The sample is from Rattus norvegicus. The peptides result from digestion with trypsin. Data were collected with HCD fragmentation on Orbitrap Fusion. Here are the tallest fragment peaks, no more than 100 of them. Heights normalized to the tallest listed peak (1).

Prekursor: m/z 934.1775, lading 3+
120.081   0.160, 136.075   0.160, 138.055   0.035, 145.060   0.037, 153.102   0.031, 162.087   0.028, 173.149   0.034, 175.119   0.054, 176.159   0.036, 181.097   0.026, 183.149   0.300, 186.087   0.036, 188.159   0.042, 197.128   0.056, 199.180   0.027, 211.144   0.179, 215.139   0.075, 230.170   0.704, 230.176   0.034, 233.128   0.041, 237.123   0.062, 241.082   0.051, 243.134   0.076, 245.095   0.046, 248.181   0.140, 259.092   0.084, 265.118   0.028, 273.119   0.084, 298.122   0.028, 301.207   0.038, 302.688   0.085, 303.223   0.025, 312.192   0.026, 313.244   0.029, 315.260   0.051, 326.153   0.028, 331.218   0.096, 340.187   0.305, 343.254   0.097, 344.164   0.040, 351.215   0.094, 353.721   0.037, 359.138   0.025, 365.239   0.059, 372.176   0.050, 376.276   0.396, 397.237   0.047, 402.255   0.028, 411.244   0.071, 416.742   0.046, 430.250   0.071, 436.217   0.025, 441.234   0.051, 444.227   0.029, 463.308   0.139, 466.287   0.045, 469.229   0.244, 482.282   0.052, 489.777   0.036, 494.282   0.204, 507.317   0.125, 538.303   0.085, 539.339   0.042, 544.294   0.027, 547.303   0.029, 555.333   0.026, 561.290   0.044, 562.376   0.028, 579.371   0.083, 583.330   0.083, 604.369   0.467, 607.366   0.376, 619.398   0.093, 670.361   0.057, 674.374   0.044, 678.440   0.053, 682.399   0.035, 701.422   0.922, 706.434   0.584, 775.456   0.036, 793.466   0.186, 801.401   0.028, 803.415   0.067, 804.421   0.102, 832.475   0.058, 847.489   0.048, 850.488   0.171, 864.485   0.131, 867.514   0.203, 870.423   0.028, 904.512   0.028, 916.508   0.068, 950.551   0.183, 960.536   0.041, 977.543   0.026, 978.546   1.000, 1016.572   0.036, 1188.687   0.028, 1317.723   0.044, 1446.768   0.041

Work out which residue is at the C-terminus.
Lysine [K].

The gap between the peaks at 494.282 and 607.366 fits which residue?
Measured gap 113.084 versus residue mass 113.084: a match to leucine or isoleucine (L/I).

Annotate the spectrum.
y1 +K[+229.1629]: 376.276
y2 +M: 507.317
y3 +P: 604.369
y3++: 302.688
y4 +P: 701.422
y4++: 351.215
y5 +Y: 864.485
b1 +[+229.1629]-T: 331.218
b2 +Y: 494.282
b3 +L: 607.366
b4 +V: 706.434
b5 +S: 793.466
b6 +G: 850.488
b7 +Q: 978.546
b9 +PL: 1188.687
b10 +E: 1317.723
b11 +E: 1446.768
b5-H2O: 775.456
b6-H2O: 832.475
b7-H2O: 960.536
a1: 303.223
a2: 466.287
a3: 579.371
a4: 678.440
a7: 950.551
internal-SG: 145.060
internal-PL-CO: 183.149
internal-GQ: 186.087
internal-IT-H2O: 197.128
internal-PL: 211.144
internal-IT: 215.139
internal-TY-CO: 237.123
internal-EE-H2O: 241.082
internal-LE: 243.134
internal-EE: 259.092
internal-TY: 265.118
internal-SGQ: 273.119
internal-PPM: 326.153
internal-PLE: 340.187
internal-LEE: 372.176
internal-PLEE: 469.229
immonium Y: 136.075
whole tag: 230.170

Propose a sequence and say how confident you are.
* [+229.1629]-TYLVSGQPLEEIITYYPPMK[+229.1629] (99%)

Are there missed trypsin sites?
There are none.